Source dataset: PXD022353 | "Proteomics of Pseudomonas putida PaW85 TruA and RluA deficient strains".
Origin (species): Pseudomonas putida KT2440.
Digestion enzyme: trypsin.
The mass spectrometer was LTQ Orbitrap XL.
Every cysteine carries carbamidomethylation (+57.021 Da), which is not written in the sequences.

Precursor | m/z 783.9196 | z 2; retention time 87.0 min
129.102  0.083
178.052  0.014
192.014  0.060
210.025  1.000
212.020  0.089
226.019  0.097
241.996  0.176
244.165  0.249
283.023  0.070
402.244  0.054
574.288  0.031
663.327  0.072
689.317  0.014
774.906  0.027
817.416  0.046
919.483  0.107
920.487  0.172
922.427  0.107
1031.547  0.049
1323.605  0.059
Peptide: KLYMTLKDGDAVGR, probability 0.90
Precursor error: +0.7 ppm; Backbone bonds with an ion: 6 of 13; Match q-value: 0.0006; Organism: Pseudomonas putida
Assignments:
663.327 y12(2+)
402.244 y4
1031.547 y10
817.416 y8
574.288 y6
774.906 parent-H2O(2+)
689.317 y7